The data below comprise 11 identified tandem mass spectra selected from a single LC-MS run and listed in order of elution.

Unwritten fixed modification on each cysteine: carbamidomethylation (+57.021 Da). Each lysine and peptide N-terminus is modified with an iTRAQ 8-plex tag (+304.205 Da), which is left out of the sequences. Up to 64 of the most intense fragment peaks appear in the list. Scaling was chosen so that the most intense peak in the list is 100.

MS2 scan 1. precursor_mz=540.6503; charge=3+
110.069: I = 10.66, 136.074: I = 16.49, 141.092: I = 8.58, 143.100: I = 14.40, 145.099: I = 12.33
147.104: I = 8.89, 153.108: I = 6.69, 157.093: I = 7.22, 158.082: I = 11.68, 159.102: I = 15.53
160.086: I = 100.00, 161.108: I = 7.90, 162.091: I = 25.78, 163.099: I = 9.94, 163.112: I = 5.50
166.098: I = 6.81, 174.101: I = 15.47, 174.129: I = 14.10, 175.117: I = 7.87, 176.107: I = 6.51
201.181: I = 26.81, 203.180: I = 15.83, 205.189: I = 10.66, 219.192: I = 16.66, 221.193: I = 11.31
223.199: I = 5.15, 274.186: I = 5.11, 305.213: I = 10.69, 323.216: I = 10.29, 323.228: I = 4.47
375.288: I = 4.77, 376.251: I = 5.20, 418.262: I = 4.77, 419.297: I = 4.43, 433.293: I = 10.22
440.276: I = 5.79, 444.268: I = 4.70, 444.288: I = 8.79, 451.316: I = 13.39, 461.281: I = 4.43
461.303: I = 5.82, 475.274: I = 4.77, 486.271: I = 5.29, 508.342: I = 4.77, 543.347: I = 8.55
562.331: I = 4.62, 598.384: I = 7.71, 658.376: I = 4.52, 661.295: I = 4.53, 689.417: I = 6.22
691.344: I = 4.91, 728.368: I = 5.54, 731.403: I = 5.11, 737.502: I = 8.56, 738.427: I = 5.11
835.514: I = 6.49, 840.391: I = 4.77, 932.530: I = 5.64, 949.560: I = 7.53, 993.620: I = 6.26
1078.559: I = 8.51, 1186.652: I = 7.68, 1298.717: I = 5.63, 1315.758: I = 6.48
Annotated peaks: y1 +K at 451.316, y2 +G at 508.342, b4 at 835.514, b4++ at 418.262, b5 +N at 949.560, b5-NH3 at 932.530, Y immonium at 136.074, tag ion at 305.213
Top candidate: RVFQNYGK
Chance of being right: 0.90
Also possible: none in contention

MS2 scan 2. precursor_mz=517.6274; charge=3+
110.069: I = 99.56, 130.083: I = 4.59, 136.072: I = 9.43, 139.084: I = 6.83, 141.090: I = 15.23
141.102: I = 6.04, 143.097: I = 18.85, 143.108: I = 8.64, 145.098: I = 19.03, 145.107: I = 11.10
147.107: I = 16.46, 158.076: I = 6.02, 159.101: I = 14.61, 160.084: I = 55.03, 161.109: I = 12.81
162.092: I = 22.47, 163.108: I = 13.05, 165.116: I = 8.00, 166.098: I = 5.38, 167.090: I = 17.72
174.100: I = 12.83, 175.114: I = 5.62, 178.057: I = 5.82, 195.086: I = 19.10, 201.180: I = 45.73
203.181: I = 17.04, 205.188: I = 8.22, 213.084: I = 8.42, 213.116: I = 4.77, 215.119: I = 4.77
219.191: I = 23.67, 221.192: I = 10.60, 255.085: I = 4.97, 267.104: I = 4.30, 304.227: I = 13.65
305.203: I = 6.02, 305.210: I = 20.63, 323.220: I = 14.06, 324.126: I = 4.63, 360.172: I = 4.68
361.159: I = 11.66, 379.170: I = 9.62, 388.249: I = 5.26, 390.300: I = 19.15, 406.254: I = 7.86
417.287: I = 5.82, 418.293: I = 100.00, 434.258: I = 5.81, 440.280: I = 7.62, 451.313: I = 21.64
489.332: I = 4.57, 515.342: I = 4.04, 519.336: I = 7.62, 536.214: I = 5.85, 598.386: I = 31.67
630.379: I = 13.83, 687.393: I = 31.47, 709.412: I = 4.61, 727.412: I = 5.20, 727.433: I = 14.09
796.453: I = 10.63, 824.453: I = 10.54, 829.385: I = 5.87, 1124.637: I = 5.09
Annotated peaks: y1 +K at 451.313, y2 +F at 598.386, y3 +E at 727.433, b1 +L at 418.293, b2 +P at 515.342, b3 +D at 630.379, b4 +G at 687.393, b5 +H at 824.453, y3-H2O at 709.412, a1 at 390.300, a5 at 796.453, internal-GHE at 324.126, H immonium at 110.069, tag ion at 305.210
Top candidate: LPDGHEFK
Chance of being right: 0.99
Also possible: none in contention

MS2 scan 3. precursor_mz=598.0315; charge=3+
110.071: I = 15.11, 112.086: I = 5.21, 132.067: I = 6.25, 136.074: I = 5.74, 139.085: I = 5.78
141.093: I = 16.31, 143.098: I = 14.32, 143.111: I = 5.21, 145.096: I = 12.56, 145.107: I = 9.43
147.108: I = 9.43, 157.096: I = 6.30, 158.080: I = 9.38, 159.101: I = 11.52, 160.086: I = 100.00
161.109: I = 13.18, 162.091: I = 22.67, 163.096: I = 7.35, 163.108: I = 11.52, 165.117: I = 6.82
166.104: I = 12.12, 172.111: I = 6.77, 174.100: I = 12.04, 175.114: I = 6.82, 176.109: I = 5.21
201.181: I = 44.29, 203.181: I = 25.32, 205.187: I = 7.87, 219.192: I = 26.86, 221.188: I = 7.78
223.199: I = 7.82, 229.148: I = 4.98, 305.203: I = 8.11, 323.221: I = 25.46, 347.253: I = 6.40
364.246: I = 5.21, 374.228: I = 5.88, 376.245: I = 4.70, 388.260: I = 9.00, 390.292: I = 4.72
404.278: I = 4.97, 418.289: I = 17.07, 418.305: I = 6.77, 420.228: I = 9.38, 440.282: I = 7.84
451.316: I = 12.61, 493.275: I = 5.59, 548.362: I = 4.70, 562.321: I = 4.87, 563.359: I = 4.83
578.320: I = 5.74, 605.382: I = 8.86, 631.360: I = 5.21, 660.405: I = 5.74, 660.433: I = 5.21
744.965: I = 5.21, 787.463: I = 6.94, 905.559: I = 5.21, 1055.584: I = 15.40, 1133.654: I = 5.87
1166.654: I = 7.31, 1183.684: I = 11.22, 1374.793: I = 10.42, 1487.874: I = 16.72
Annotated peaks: y1 +K at 451.316, y3 +PG at 605.382, y6 +GSR at 905.559, y9++ +EVQ at 631.360, y10 +L at 1374.793, b1 +L at 418.289, b3 +LE at 660.433, R-NH3 immonium at 112.086
Top candidate: LLEVQGSRPGK
Chance of being right: 0.90
Also possible: none in contention

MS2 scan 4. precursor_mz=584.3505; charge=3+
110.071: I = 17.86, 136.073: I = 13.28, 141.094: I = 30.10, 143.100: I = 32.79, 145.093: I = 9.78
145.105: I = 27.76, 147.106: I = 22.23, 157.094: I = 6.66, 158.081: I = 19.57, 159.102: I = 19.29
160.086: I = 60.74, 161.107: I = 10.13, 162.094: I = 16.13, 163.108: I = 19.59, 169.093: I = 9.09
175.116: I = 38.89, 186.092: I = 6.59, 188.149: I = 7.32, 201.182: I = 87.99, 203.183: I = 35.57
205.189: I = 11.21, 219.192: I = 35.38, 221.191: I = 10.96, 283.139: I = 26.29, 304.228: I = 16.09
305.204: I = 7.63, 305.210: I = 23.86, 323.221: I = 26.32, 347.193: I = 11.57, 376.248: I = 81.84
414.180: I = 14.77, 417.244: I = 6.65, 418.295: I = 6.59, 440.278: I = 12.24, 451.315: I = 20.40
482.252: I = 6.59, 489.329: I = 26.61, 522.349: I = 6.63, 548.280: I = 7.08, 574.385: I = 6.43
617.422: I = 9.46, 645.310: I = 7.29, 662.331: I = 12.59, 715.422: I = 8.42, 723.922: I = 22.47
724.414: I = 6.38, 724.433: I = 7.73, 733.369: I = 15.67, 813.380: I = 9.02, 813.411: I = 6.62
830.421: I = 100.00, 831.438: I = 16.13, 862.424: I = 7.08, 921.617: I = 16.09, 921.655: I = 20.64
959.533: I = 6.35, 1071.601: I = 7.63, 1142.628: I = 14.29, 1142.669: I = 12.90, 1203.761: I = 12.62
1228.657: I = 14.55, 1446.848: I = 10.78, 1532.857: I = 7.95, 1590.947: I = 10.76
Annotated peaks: y1 +R at 175.116, y3 +LE at 417.244, y4 +M at 548.280, y5 +N at 662.331, y6 +A at 733.369, y7 +P at 830.421, b1 +A at 376.248, b2 +L at 489.329, b3 +K at 921.617, b6 +PAN at 1203.761, b8++ +ML at 724.433, y5-NH3 at 645.310, y7-NH3 at 813.380, internal-PAN at 283.139, internal-PANM at 414.180, tag ion at 305.210
Top candidate: ALKPANMLER
Chance of being right: 0.99
Also possible: none in contention

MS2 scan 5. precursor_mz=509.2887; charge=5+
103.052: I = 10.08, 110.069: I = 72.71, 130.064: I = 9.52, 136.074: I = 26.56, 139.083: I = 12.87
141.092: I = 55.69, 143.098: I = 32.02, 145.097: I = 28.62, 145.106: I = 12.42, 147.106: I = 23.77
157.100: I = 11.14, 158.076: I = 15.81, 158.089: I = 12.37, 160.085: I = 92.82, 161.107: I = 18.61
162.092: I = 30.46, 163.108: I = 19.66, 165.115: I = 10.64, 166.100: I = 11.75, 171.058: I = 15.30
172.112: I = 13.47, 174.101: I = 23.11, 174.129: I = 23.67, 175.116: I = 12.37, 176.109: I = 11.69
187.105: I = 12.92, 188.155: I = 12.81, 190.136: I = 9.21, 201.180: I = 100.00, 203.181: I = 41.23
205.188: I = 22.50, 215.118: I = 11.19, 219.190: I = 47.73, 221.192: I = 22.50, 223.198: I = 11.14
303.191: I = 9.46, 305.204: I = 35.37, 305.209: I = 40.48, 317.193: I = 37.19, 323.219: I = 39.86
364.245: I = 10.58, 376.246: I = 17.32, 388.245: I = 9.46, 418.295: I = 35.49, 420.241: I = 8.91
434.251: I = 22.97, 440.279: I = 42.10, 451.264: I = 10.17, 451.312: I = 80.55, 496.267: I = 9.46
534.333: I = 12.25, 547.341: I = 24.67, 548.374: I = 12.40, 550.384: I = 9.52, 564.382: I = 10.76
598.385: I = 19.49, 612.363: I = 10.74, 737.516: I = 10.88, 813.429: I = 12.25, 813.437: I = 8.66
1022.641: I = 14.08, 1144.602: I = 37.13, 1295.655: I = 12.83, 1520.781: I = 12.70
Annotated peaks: y1 +K at 451.312, y2 +F at 598.385, y6 at 1022.641, b1 +L at 418.295, b2 +E at 547.341, b4 +HE at 813.437, b8 at 1295.655, b10 +PQ at 1520.781, H immonium at 110.069, tag ion at 305.209
Top candidate: LEHENPRDPQTPLIFK
Chance of being right: 0.90
Also possible: none in contention

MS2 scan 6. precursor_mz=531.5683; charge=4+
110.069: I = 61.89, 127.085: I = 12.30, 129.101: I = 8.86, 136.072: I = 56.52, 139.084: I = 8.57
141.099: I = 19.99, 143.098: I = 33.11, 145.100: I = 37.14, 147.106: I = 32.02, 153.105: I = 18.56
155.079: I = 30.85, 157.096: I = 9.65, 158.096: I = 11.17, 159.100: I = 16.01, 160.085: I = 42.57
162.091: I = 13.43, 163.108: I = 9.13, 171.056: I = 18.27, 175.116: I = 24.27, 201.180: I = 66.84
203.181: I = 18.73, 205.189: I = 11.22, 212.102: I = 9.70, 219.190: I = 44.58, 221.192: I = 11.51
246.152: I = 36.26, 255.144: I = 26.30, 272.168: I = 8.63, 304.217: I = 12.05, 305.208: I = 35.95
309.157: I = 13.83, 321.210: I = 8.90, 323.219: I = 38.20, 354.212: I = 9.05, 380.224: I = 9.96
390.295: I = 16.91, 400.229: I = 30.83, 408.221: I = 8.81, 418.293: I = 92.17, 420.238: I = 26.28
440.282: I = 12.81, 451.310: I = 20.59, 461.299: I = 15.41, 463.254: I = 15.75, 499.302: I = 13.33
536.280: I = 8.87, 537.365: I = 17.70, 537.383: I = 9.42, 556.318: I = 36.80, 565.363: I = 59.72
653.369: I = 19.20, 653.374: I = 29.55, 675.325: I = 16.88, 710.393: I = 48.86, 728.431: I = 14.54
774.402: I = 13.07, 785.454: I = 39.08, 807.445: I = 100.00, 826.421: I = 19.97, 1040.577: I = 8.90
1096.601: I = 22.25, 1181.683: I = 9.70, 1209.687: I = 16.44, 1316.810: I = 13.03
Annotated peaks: y1 +R at 175.116, y2 +P at 272.168, y4 +GA at 400.229, y5 +V at 499.302, y6 +G at 556.318, y7 +P at 653.374, y8 +G at 710.393, y9 +P at 807.445, b1 +L at 418.293, b2 +F at 565.363, b3 +Y at 728.431, b4 +G at 785.454, b6 +VK at 1316.810, y2-NH3 at 255.144, a1 at 390.295, a2 at 537.365, internal-GPG at 212.102, internal-PGPG at 309.157, internal-PGPGV at 408.221
Top candidate: LFYGVKPGPGVGAPR
Chance of being right: 0.99
Also possible: none in contention

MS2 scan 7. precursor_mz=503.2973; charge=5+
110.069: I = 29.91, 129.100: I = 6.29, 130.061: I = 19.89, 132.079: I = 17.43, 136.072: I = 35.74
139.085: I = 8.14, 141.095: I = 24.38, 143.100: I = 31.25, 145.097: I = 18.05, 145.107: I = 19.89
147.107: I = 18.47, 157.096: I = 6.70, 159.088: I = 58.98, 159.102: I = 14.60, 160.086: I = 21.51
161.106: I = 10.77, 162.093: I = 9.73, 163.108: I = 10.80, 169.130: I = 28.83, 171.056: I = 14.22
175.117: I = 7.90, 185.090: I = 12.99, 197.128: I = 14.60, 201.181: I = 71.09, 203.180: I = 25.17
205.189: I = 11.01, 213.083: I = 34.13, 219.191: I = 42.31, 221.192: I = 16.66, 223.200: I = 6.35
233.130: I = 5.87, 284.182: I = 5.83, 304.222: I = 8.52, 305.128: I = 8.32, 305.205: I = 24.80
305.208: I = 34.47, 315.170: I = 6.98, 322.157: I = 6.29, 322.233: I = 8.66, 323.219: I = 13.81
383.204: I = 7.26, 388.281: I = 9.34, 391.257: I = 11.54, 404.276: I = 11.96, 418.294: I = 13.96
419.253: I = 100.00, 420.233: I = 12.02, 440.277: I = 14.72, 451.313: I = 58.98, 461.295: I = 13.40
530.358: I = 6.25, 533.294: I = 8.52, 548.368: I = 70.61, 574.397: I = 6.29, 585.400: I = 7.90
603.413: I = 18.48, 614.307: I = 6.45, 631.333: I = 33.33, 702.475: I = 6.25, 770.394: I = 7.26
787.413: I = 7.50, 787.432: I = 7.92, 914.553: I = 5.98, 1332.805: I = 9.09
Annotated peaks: y1 +K at 451.313, y2 +P at 548.368, b1 +N at 419.253, b3 +PD at 631.333, b7 at 1332.805, y2-H2O at 530.358, b3-NH3 at 614.307, b5-NH3 at 770.394, a1 at 391.257, internal-PVW at 383.204, internal-GLK at 603.413, internal-VGLK at 702.475, internal-PDVGLK at 914.553
Top candidate: NPDVGLKPVWYSPK
Chance of being right: 0.90
Also possible: none in contention

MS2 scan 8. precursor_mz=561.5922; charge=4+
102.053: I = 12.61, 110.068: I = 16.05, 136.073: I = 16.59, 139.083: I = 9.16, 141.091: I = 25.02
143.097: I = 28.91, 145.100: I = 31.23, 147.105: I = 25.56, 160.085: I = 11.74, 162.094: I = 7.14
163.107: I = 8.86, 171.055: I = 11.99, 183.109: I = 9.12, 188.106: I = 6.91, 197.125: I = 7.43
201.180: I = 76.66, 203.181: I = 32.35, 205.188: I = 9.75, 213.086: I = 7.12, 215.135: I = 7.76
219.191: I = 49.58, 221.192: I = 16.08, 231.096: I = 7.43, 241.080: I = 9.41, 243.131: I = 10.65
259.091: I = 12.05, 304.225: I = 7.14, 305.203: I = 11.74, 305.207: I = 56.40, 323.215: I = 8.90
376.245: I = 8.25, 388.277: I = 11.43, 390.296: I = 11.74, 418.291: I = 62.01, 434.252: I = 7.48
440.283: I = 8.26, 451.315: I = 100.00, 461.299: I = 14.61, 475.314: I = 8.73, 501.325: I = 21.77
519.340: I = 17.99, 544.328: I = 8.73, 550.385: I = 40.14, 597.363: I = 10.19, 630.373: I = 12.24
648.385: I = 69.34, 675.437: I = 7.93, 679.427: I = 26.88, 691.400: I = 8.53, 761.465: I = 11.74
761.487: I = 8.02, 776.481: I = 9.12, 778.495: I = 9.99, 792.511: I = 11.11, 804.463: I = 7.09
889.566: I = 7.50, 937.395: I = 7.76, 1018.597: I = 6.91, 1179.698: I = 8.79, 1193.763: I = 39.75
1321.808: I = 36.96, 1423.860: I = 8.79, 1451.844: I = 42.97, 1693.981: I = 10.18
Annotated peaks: y1 +K at 451.315, y2 +V at 550.385, y3 +E at 679.427, y4 +I at 792.511, b1 +I at 418.291, b2 +T at 519.340, b3 +E at 648.385, b4 +L at 761.465, b5 +K at 1193.763, b7 +EE at 1451.844, b9 +IE at 1693.981, b2-H2O at 501.325, b3-H2O at 630.373, a1 at 390.296, a7 at 1423.860, internal-TELK at 776.481, E immonium at 102.053
Top candidate: ITELKEEIEVK
Chance of being right: 0.99
Also possible: none in contention

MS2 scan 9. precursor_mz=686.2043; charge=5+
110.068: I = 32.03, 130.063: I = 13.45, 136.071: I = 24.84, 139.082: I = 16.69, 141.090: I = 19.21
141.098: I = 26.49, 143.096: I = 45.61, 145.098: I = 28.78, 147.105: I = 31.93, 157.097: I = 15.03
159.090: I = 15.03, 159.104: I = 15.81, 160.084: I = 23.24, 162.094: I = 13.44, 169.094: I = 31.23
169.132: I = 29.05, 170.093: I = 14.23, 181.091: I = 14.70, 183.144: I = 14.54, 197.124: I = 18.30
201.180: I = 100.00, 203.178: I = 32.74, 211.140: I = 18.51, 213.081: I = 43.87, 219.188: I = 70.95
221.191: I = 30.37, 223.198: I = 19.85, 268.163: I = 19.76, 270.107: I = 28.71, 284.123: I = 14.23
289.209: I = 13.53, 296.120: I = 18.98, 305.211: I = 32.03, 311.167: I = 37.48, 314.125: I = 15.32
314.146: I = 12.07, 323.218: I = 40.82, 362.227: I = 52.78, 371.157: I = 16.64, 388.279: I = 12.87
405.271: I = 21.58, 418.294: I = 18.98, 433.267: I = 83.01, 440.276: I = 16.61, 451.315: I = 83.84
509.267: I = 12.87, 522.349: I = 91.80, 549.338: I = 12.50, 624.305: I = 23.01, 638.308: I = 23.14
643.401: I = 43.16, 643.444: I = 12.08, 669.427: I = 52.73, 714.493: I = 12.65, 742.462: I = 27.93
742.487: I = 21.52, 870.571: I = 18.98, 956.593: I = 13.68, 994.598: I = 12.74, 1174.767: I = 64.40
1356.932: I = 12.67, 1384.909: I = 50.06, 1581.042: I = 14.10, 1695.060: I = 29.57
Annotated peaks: y1 +K at 451.315, y2 +A at 522.349, y3 +F at 669.427, y6 +PDI at 994.598, b1 +G at 362.227, b2 +A at 433.267, b4 +PL at 643.401, b5 +V at 742.487, b6 +K at 1174.767, b8 +PL at 1384.909, b10 +PV at 1581.042, b11 +N at 1695.060, a2 at 405.271, internal-PAV at 268.163, internal-GPD at 270.107, internal-DPA at 284.123, internal-PVN at 311.167, internal-PVNPT at 509.267, internal-KPL at 643.444, tag ion at 305.211
Top candidate: GAPLVKPLPVNPTDPAVTGPDIFAK
Chance of being right: 0.90
Also possible: none in contention

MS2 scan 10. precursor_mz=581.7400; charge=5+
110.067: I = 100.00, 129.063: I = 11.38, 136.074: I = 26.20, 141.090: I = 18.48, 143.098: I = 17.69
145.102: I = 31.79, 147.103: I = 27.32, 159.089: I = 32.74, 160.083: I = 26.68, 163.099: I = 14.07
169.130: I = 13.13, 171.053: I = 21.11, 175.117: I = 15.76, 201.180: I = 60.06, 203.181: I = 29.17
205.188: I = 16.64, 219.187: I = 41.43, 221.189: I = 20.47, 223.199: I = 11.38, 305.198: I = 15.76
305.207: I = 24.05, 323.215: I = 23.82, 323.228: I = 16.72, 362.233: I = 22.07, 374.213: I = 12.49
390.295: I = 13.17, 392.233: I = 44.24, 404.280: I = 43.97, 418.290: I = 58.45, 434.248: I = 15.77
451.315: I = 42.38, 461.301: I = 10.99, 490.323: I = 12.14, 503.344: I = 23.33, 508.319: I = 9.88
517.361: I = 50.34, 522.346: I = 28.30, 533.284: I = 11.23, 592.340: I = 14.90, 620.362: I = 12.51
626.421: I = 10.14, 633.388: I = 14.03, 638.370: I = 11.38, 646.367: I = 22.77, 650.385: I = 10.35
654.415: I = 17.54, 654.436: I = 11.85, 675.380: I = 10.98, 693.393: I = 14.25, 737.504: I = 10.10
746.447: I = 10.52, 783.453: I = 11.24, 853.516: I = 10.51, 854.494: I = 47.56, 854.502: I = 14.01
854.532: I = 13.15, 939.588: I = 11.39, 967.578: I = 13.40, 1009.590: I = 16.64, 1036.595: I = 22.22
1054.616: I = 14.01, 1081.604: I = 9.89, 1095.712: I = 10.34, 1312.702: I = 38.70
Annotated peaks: y1 +K at 451.315, y2 +A at 522.346, b1 +L at 418.290, b2 +V at 517.361, b3 +H at 654.415, b4 +E at 783.453, b4++ at 392.233, b5 +A at 854.502, b6 +L at 967.578, b7 +S at 1054.616, b8++ +E at 592.340, b9 +E at 1312.702, y3-NH3 at 633.388, b7-H2O at 1036.595, a1 at 390.295, a3 at 626.421, a6 at 939.588, H immonium at 110.067
Top candidate: LVHEALSEELAGPVHALAIQAK
Chance of being right: 0.99
Also possible: none in contention

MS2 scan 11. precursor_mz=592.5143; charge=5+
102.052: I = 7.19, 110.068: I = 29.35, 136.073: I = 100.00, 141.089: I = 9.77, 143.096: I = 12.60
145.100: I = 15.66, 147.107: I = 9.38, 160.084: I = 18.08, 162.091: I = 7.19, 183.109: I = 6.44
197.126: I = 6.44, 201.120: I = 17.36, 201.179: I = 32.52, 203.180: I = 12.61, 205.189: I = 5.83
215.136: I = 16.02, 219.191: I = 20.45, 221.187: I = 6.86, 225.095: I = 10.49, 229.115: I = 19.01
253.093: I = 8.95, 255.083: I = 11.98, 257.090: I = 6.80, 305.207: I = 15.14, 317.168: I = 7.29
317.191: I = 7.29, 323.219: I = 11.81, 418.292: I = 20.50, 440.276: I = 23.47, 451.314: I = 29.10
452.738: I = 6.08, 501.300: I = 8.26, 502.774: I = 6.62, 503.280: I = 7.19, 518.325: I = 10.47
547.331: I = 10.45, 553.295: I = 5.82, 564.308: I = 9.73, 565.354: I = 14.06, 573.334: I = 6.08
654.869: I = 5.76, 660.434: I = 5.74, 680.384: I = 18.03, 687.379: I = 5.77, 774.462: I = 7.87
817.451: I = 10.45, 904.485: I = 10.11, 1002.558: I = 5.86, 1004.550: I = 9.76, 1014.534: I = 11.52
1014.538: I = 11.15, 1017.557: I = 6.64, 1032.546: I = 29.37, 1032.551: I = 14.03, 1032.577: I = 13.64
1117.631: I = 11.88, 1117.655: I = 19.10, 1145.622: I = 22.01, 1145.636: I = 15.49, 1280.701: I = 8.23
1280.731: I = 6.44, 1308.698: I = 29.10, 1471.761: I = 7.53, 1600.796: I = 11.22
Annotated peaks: y1 +K at 451.314, y2 +N at 565.354, y3 +D at 680.384, y4 +H at 817.451, y5 +S at 904.485, y5++ at 452.738, y6 +L at 1017.557, b7 at 1032.551, b8 +L at 1145.636, b9 +Y at 1308.698, b10 +Y at 1471.761, b11 +E at 1600.796, b2-NH3 at 501.300, b3-NH3 at 687.379, b7-H2O at 1014.538, b8-H2O++ at 564.308, a7 at 1004.550, a8 at 1117.631, a9 at 1280.701
Top candidate: GRWPGSSLYYEVEILSHDNK
Chance of being right: 0.99
Also possible: none in contention

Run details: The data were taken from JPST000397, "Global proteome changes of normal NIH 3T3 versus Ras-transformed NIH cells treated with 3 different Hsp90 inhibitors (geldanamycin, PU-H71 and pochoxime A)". The sample originates from Mus musculus. Digestion protease: trypsin. For these measurements the instrument was TripleTOF 5600.